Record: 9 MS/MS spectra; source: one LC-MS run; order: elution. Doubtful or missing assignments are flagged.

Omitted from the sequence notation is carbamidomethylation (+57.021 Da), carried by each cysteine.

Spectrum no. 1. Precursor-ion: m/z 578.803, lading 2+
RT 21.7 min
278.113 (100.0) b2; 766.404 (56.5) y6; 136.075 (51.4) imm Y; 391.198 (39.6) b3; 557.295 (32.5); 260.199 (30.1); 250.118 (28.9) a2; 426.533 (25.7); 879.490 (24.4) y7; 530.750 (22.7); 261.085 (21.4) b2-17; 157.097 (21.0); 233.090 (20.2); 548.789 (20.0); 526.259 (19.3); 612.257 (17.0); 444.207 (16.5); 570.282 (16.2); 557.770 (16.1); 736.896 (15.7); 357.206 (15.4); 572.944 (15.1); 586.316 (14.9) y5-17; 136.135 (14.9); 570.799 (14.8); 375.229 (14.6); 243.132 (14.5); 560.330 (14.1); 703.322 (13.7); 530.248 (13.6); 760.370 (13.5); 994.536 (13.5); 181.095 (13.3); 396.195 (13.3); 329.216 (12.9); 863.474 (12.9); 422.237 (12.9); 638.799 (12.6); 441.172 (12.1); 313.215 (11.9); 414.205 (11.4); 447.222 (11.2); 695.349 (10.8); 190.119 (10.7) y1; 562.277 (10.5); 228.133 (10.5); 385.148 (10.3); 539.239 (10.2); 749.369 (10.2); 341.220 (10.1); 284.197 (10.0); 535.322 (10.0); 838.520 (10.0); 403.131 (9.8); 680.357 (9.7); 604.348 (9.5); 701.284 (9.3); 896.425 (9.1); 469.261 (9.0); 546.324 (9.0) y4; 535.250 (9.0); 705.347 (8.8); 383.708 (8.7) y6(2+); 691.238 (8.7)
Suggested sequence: YNLYGKDIK(+43.01)
Match confidence: 65%
Could also be: YNLYGK(+43.01)DIK (prob. 25%)
The doubt is over which residue is modified.

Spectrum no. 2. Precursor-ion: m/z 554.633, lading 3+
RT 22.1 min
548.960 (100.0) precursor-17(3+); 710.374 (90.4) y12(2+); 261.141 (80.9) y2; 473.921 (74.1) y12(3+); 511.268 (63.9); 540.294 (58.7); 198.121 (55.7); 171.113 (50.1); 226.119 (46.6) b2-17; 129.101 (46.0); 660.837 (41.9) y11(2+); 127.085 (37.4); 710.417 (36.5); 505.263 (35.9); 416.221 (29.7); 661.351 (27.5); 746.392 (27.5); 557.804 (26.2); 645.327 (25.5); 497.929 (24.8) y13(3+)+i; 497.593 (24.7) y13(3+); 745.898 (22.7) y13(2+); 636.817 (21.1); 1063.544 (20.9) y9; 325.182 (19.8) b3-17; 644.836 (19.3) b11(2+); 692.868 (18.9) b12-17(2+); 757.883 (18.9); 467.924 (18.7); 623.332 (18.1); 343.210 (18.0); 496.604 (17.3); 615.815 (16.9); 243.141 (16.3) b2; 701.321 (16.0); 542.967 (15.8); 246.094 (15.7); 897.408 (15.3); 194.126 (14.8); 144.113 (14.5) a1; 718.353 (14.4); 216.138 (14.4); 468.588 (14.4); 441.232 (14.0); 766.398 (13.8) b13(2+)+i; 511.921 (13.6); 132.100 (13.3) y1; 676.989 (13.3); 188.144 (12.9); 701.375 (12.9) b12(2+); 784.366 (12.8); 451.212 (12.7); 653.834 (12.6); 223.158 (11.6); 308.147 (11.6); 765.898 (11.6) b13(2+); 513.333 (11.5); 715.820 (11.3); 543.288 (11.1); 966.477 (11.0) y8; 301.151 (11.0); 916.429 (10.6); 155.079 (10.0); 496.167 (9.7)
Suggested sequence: K(+43.01)AVEKPPQTEHIEL
Match confidence: 70%
Could also be: (+43.01)-KAVEKPPQTEHIEL (prob. 15%)
The doubt is over which residue is modified.

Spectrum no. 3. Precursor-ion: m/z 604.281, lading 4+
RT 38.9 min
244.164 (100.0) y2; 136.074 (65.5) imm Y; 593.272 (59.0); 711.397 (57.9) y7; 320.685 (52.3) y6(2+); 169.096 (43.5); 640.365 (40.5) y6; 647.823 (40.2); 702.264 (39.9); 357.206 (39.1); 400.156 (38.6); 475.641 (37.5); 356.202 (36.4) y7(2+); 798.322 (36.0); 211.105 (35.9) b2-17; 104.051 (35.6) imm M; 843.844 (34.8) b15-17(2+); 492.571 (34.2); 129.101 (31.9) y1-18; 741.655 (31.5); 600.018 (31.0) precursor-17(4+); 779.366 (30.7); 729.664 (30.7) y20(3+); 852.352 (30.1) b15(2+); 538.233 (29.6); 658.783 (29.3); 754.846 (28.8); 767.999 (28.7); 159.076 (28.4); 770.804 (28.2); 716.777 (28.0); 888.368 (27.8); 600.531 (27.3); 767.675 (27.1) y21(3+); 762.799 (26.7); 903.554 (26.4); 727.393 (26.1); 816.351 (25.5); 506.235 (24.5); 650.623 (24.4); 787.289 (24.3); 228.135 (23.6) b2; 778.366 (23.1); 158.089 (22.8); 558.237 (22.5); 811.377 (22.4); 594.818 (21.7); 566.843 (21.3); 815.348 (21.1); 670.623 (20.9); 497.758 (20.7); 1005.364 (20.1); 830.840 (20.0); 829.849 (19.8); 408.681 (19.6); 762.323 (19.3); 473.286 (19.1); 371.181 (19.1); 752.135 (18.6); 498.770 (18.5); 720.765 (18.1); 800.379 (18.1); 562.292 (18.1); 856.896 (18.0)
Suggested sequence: LNDGHFM(+15.99)PVLGFGTYAPAEVPK with a calcium ion in place of two protons (+37.947 Da) (unlocalised)
Match confidence: 40%
Could also be: n/a

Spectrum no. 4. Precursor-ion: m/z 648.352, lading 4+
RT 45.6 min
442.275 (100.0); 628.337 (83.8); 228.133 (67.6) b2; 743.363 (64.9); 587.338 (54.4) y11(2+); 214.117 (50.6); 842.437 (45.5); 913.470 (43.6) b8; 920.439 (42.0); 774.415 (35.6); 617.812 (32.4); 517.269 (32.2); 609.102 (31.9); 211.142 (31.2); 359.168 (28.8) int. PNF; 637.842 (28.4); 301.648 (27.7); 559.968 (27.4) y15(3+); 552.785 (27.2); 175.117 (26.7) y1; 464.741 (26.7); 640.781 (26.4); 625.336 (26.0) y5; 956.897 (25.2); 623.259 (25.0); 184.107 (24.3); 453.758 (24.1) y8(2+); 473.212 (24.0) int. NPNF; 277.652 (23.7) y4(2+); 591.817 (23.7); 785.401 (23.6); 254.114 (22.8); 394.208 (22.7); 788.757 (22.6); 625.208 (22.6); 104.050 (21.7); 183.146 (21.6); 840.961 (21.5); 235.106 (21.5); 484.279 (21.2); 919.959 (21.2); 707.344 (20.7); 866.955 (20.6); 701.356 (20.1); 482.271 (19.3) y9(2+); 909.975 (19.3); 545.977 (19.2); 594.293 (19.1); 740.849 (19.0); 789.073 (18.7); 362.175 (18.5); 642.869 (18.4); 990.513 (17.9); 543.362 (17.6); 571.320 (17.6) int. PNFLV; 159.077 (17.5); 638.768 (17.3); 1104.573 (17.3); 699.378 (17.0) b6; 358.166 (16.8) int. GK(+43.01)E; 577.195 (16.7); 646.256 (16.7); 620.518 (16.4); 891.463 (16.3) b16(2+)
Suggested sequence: LNPNFLVDFGK(+43.01)EPLGPALAHELR
Match confidence: 35%
Could also be: n/a

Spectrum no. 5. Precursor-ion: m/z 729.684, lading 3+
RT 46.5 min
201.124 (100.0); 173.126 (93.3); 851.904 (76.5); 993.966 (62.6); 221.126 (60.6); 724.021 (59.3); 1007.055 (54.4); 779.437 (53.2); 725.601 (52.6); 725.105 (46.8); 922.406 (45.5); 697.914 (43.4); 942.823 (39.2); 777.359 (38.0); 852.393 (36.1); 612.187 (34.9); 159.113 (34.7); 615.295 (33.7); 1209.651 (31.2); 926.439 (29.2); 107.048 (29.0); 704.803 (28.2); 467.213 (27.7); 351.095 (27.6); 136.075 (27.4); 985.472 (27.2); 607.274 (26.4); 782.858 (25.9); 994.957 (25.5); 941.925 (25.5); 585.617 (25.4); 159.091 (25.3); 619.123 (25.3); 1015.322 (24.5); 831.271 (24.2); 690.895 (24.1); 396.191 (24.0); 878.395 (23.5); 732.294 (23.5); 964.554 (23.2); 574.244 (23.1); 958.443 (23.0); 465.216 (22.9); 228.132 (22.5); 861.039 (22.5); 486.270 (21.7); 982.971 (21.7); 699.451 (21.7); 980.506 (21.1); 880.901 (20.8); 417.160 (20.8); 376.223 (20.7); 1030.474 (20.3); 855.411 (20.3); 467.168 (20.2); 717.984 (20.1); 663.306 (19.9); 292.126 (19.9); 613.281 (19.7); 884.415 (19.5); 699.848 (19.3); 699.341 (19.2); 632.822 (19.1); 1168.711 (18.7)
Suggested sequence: unassigned

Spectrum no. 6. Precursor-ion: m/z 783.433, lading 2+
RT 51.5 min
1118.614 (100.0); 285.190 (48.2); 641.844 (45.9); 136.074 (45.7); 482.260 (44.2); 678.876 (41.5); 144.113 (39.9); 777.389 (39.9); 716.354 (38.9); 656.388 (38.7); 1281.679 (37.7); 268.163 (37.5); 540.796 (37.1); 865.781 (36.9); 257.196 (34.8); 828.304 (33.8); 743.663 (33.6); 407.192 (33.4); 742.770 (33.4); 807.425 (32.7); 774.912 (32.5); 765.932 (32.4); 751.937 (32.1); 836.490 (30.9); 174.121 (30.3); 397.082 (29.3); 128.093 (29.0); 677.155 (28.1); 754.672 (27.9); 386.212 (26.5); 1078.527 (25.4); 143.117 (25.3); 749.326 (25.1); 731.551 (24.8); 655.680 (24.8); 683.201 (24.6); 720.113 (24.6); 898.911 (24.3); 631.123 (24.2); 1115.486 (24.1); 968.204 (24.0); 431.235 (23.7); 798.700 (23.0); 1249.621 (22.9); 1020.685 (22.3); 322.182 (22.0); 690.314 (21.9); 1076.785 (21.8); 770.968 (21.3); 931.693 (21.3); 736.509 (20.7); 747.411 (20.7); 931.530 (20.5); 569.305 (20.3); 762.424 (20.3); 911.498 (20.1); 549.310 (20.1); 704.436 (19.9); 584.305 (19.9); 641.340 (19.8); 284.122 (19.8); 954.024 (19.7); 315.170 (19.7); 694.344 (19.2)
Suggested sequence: no reliable match

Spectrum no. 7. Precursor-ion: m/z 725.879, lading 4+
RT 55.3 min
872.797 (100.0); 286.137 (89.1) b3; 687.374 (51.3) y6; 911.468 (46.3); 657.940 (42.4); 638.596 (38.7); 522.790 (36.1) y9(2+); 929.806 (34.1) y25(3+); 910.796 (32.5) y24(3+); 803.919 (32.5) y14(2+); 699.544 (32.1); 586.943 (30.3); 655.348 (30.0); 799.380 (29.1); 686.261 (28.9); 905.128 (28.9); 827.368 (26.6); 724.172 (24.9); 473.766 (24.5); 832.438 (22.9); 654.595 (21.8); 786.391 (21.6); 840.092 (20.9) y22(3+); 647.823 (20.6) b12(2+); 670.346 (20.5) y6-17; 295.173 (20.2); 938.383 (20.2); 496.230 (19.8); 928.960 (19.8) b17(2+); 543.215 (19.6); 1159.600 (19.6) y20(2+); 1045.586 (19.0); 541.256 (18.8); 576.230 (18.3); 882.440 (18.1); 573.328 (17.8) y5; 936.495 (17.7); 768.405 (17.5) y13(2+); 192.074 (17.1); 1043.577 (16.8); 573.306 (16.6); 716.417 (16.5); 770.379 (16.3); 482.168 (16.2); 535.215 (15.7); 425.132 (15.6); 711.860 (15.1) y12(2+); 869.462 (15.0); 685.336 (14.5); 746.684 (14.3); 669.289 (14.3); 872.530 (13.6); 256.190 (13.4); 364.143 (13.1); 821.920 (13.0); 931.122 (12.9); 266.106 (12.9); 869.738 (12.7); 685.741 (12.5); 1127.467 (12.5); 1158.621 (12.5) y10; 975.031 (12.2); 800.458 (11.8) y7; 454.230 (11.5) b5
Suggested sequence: LGDPAEYAHLVQAIIENPFLNGEVIR and a sodium ion in place of a proton (+21.982 Da), position not fixed by the fragments
Match confidence: 90%
Could also be: n/a

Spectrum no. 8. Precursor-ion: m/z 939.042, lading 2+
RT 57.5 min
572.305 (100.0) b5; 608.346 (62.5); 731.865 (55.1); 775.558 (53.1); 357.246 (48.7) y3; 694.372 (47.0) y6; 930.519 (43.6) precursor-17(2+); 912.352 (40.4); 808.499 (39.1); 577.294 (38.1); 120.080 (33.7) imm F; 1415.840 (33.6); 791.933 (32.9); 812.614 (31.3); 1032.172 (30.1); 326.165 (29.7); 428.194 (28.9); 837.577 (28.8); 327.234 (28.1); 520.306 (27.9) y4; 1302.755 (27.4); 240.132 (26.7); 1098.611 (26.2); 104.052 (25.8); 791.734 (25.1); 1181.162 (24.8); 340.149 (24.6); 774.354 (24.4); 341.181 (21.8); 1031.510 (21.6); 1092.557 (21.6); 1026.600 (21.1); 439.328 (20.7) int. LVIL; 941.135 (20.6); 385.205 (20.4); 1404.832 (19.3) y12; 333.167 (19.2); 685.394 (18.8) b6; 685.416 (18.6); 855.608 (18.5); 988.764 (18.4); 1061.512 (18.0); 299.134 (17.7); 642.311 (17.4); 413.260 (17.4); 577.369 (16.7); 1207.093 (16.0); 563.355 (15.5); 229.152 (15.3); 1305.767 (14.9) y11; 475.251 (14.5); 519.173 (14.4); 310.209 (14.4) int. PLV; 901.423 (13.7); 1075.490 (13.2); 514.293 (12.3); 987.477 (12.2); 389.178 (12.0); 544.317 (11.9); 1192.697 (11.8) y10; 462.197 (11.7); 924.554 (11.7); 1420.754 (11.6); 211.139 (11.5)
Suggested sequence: FDPLVILK(+43.01)TLSSYPIK
Match confidence: 40%
Could also be: n/a

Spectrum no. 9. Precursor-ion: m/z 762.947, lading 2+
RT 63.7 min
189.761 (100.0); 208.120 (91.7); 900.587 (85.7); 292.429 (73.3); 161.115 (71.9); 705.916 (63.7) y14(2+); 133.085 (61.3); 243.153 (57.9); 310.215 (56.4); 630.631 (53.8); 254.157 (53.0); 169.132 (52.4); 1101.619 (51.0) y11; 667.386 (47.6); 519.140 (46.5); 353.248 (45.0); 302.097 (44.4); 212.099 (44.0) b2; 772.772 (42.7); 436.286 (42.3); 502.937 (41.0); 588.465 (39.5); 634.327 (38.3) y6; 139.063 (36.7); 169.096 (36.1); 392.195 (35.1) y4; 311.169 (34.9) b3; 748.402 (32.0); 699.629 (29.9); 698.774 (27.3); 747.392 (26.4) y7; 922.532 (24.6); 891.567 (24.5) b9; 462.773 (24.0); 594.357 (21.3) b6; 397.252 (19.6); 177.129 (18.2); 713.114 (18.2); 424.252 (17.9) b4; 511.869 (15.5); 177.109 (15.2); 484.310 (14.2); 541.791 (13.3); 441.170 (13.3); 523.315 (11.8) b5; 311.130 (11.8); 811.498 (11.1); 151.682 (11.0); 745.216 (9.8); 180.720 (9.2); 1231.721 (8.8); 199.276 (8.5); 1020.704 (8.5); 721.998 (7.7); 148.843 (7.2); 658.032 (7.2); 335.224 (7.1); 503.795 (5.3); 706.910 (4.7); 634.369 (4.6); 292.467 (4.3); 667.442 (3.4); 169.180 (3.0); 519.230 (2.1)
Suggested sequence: (+43.01)-APVLVALALIEGGMK
Match confidence: 85%
Could also be: n/a
Modified residues: carbamylation on the N-terminus; Backbone bonds with an ion: 9 of 14

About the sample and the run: Source organism: Homo sapiens. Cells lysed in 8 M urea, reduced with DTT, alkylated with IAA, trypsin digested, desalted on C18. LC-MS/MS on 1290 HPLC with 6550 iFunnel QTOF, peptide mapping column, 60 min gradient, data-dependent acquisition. Conditions of this sample: strain: HepaRG; material: differentiated HepaRG cells; genotype: vector control. Digestion was done with trypsin. The instrument in this experiment was 6550 iFunnel Q-TOF LC/MS.